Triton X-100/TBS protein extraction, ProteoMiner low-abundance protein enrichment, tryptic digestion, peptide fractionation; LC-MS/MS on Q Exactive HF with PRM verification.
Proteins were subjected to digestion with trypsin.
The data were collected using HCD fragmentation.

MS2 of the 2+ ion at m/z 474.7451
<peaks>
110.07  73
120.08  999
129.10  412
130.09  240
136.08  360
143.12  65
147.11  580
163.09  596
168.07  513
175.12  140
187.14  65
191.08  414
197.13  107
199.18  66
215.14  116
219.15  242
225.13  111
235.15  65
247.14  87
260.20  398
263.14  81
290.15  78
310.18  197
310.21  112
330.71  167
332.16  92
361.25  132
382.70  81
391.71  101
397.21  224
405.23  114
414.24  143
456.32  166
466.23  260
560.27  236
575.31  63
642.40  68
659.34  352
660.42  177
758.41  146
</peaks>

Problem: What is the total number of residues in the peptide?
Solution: 7 residues.

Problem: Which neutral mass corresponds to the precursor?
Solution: That works out to 947.476 Da: (m/z − 1.00728) × 2.

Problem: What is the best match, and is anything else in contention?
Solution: (+43.01)-FVVYSYK
Est. probability: 99%
Other possibilities: none found

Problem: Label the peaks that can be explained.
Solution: y1 = 147.11, y2 = 310.18, y3 = 397.21, y4 = 560.27, y5 = 659.34, y6 = 758.41, b1 = 191.08, b2 = 290.15, y1-18 = 129.10, y1-17 = 130.09, a1 = 163.09, prec-17^2 = 466.23, internal VY-28 = 235.15, internal VY = 263.14, immonium F = 120.08, immonium Y = 136.08

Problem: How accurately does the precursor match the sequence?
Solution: Since the calculated m/z is 474.7449, the error works out to +0.4 ppm.